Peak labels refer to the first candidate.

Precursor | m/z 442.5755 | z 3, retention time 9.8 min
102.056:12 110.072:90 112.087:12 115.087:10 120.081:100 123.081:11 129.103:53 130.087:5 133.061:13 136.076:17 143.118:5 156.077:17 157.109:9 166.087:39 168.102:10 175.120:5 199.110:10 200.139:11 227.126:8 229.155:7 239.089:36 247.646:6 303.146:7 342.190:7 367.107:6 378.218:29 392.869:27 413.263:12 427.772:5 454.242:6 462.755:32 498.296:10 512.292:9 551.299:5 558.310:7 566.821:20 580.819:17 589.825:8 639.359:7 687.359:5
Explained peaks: 166.087 y(1), 303.146 y(2), 558.310 y(4), 687.359 y(5), 413.263 b(4), 639.359 b(6), 462.755 b(8)^2, 512.292 b(9)^2, 580.819 b(10)^2, 454.242 b(8)-NH3^2, 200.139 int(KA), 102.056 Imm-E, 110.072 Imm-H, 112.087 Imm-R-NH3, 120.081 Imm-F
Top hit: RKAGPEERVHF
Conf.: secure
Mods: none
Molecular formula: C58H92N20O16
Precursor mass error: +3.5 ppm
Bond coverage: 6 of 10
Taxon: Nitrospira moscoviensis

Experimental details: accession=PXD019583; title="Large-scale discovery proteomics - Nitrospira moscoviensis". Organism of origin: Nitrospira moscoviensis. Sample details: strain: M-1; genome: NZ_CP011801.1; material: cells; medium: NOB mineral salts medium with nitrite; setting: membrane bioreactor, steady state; extract: membrane protein fraction (DDM solubilised). Peptides were produced with chymotrypsin as the protease. The mass spectrometer was Q Exactive.